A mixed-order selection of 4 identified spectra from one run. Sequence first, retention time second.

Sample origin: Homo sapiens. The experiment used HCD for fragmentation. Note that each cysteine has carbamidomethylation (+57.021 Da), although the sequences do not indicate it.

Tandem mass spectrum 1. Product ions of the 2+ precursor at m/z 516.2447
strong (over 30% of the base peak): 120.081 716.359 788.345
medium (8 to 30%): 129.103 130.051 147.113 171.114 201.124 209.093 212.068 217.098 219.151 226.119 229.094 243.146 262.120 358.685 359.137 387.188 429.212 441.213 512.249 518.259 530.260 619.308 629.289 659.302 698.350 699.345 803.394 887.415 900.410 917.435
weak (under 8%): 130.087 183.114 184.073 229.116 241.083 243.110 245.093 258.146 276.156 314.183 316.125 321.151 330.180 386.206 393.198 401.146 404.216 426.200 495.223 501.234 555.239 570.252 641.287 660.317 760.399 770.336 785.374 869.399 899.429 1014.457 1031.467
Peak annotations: 716.359 -> y6+ | 619.308 -> y5+ | 129.103 -> y1-H2O+ | 518.259 -> y4+ | 358.685 -> y6++ | 698.350 -> y6-H2O+ | 803.394 -> y7+ | 441.213 -> PTNQ internal | 387.188 -> y3-NH3+ | 212.068 -> b2-NH3+ | 229.094 -> b2+ | 917.435 -> y8+ | 147.113 -> y1+ | 900.410 -> y8-NH3+ | 386.206 -> y3-H2O+ | 501.234 -> y4-NH3+ | 404.216 -> y3+ | 276.156 -> y2+ | 570.252 -> PTNQE internal | 316.125 -> b3+ | 785.374 -> y7-H2O+ | 130.087 -> y1-NH3+ | 393.198 -> y7-H2O++ | 258.146 -> y2-H2O+ | 899.429 -> y8-H2O+
Sequence: NNSPTNQEK 99%
tR = 35.1 min

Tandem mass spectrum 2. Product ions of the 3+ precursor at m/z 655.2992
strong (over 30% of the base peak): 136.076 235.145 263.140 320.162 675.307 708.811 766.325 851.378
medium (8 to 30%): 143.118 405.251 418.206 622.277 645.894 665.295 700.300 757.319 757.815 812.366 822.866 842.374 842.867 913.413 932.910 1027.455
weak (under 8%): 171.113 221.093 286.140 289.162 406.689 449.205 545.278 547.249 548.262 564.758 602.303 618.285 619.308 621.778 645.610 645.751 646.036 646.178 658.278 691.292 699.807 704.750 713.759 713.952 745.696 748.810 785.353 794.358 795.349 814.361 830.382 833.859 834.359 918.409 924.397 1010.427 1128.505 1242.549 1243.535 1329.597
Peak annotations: 235.145 -> a2+ | 851.378 -> y16++ | 766.325 -> y14++ | 136.076 -> Y immonium | 320.162 -> b3+ | 263.140 -> b2+ | 708.811 -> y13++ | 675.307 -> y6+ | 842.867 -> y16-NH3++ | 757.815 -> y14-NH3++ | 812.366 -> y7+ | 932.910 -> y17++ | 1027.455 -> y9+ | 665.295 -> y12++ | 418.206 -> y3+ | 822.866 -> y15++ | 842.374 -> y16-H2O++ | 700.300 -> y13-NH3++ | 143.118 -> GI-CO internal | 913.413 -> y8+ | 757.319 -> y14-H2O++ | 622.277 -> y17+++ | 621.778 -> y11++ | 1128.505 -> y10+ | 547.249 -> y4+ | 221.093 -> YG internal | 924.397 -> y17-NH3++ | 618.285 -> y5+ | 289.162 -> y2+ | 814.361 -> y15-NH3++ | 1242.549 -> y11+ | 449.205 -> YGID internal | 286.140 -> GID internal | 171.113 -> GI internal | 564.758 -> y10++ | 658.278 -> y6-NH3+ | 794.358 -> y7-H2O+ | 1010.427 -> y9-NH3+ | 699.807 -> y13-H2O++ | 406.689 -> y7++
Sequence: VYGIDSSNTNTHGAEERN 99%
tR = 33.6 min

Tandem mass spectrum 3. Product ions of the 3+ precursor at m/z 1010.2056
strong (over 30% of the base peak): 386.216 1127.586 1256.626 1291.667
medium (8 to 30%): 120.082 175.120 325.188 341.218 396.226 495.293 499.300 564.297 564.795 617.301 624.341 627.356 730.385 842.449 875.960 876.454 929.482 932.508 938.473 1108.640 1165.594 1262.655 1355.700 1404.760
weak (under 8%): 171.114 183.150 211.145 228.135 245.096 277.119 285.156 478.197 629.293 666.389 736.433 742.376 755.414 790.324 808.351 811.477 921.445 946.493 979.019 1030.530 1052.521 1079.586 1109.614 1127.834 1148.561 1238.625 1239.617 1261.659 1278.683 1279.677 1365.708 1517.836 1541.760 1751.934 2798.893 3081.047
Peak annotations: 386.216 -> y3+ | 1127.586 -> y10+ | 1256.626 -> y11+ | 396.226 -> PINA internal | 325.188 -> PIN internal | 624.341 -> PINAVE internal | 876.454 -> y16++ 13C | 564.297 -> y10++ | 1165.594 -> b10+ | 875.960 -> y16++ | 929.482 -> y8+ | 1355.700 -> y12+ | 120.082 -> F immonium | 932.508 -> y17++ | 495.293 -> PINAV internal | 938.473 -> b8+ | 175.120 -> y1+ | 499.300 -> y4+ | 842.449 -> y7+ | 341.218 -> LIN internal | 627.356 -> y5+ | 183.150 -> LP-CO internal | 1148.561 -> b10-NH3+ | 1239.617 -> y11-NH3+ | 921.445 -> b8-NH3+ | 1279.677 -> b11+ 13C | 755.414 -> y6+ | 1030.530 -> y9+ | 1261.659 -> b11-NH3+ | 211.145 -> LP internal | 277.119 -> b2+ | 1278.683 -> b11+ | 1238.625 -> y11-H2O+ | 1052.521 -> b9+ | 285.156 -> NAV internal | 228.135 -> IN internal | 808.351 -> b7-NH3+ | 171.114 -> AV internal | 478.197 -> b4+ | 629.293 -> PTSSQQ internal
Sequence: FENSFSLINLLPINAVEPTSSQQIPNR 99%
tR = 62.4 min

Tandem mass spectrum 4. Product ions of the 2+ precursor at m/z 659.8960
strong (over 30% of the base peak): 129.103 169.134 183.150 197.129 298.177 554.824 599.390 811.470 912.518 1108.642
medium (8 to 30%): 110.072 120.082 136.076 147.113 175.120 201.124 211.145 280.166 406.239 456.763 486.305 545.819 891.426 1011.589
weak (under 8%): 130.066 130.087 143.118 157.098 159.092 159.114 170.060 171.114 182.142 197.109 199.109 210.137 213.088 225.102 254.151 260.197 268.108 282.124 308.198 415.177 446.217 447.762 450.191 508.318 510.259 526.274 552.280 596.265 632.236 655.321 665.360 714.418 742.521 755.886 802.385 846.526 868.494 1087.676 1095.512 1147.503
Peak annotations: 811.470 -> y7+ | 1108.642 -> y10+ | 912.518 -> y8+ | 599.390 -> y5+ | 183.150 -> a2+ | 197.129 -> PV internal | 298.177 -> PVT internal | 169.134 -> PV-CO internal | 554.824 -> y10++ | 211.145 -> b2+ | 456.763 -> y8++ | 486.305 -> y4+ | 545.819 -> y10-H2O++ | 1011.589 -> y9+ | 406.239 -> y7++ | 175.120 -> y1+ | 280.166 -> PVT-H2O internal | 201.124 -> VT internal | 714.418 -> y6+ | 213.088 -> PD internal | 308.198 -> b3+ | 171.114 -> TP-CO internal | 510.259 -> PVTPD internal | 199.109 -> TP internal | 508.318 -> b5+ | 447.762 -> y8-H2O++
Sequence: PLPVTPDLPTLR 99%
tR = 60.5 min